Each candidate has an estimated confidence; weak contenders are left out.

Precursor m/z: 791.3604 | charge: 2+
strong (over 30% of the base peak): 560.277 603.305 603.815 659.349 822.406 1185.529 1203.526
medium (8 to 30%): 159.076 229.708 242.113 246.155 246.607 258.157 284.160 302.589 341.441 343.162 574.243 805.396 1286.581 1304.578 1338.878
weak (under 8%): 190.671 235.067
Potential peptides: no confident match
Observed mass: 1580.706 Da

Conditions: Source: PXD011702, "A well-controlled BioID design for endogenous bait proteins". Taxon: Homo sapiens. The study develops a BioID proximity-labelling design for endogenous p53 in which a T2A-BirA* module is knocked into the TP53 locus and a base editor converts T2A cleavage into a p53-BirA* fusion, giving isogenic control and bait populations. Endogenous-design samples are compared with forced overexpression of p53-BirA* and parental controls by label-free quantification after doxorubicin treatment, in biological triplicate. Sample conditions: strain: HCT116; material: cells; treatment: doxorubicin and biotin; dose: doxorubicin 1 µM; biotin 50 µM; time: 24 h; medium: McCoy's 5A with dialyzed FBS; extract: streptavidin enrichment of biotinylated proteins. Protease for the digest: trypsin. Instrument = Q Exactive. The peak lists were processed by MaxQuant, which moves fragments of known charge to their 1+ m/z.